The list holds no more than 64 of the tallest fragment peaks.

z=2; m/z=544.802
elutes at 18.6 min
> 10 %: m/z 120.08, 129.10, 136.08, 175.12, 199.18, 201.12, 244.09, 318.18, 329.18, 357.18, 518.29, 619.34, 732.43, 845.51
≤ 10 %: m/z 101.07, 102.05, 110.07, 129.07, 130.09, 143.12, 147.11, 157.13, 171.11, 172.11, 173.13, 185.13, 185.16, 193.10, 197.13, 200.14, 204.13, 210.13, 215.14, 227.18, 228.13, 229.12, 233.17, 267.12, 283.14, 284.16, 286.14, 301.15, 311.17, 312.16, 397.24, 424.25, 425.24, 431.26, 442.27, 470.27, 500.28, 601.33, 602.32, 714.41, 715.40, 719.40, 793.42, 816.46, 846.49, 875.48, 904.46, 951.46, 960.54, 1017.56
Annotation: 147.11 = y1, 204.13 = y2, 318.18 = y3, 431.26 = y4, 518.29 = y5, 619.34 = y6, 732.43 = y7, 845.51 = y8, 960.54 = y9, 1017.56 = y10, 129.07 = b2, 244.09 = b3, 357.18 = b4, 470.27 = b5, 129.10 = y1-H2O, 130.09 = y1-NH3, 301.15 = y3-NH3, 500.28 = y5-H2O, 601.33 = y6-H2O, 602.32 = y6-NH3, 714.41 = y7-H2O, 715.40 = y7-NH3, 101.07 = a2, 329.18 = a4, 442.27 = a5, 173.13 = internal SL-CO, 197.13 = internal IT-H2O, 199.18 = internal II-CO, 200.14 = internal LN-CO, 201.12 = internal SL, 215.14 = internal IT, 227.18 = internal II, 228.13 = internal LN, 229.12 = internal DI, 286.14 = internal GDI
Likeliest peptide: AGDIITSLNGK
Conf.: confident
Modifications: none | Theoretical neutral mass: 1087.5873 Da | Bonds covered: 10 of 10 | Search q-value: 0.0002 | Protein: peptidase Do (VC_0566, Q9KUF5) | Residues: 311-321 | Species: Vibrio cholerae

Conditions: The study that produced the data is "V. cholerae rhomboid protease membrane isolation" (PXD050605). This one is from Vibrio cholerae O1 biovar El Tor str. N16961. The proteins had been digested by trypsin. MS/MS acquired on Orbitrap Fusion Lumos.